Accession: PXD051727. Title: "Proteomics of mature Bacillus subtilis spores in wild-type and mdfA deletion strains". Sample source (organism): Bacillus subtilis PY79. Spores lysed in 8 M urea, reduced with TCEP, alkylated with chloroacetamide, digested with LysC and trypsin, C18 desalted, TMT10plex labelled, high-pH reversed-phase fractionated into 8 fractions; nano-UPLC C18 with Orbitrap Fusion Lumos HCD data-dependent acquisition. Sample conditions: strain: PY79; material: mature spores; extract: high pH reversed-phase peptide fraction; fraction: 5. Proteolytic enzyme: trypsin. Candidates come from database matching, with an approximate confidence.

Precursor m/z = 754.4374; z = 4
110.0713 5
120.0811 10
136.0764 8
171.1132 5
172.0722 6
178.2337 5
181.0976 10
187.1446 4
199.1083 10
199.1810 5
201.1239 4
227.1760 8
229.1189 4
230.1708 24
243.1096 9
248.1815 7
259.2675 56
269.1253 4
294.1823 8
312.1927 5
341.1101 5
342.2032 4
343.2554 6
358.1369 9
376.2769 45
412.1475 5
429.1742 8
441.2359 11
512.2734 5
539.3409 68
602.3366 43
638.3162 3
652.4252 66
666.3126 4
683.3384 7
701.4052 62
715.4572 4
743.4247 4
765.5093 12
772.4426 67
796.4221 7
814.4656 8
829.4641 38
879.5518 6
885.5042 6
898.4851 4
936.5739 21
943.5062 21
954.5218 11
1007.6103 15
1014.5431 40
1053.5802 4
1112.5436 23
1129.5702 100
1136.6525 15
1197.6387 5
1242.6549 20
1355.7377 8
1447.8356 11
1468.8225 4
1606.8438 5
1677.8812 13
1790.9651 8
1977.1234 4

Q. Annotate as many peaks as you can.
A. y1 +K(tmt) = 376.2769; y2 +Y = 539.3409; y3 +L = 652.4252; y4 +I = 765.5093; y5 +N = 879.5518; y6 +G = 936.5739; y7 +A = 1007.6103; y8 +E = 1136.6525; y11 +PTI = 1447.8356; b1 +(tmt)-I = 343.2554; b4 +SGD = 602.3366; b5 +V = 701.4052; b6 +A = 772.4426; b7 +G = 829.4641; b8 +N = 943.5062; b9 +A = 1014.5431; b10 +D = 1129.5702; b11 +I = 1242.6549; b12 +L = 1355.7377; b13 +L = 1468.8225; b10-NH3 = 1112.5436; int. VA = 171.1132; int. GN = 172.0722; int. PT-H2O = 181.0976; int. PT = 199.1083; int. IL-CO = 199.1810; int. DI-CO = 201.1239; int. IL = 227.1760; int. DI = 229.1189; int. AGN = 243.1096; int. PTI-H2O = 294.1823; int. PTI = 312.1927; int. DIL = 342.2032; int. GNAD = 358.1369; int. PTIE = 441.2359; int. PTIEA = 512.2734; Y immonium = 136.0764; intact tag = 230.1708

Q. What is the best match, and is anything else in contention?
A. (tmt)-ISGDVAGNADILLVPTIEAGNILYK(tmt)
Match confidence: 0.99
Runners-up: n/a

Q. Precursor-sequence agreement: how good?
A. The calculated m/z equals 754.4349; accordingly, the error equals +3.3 ppm.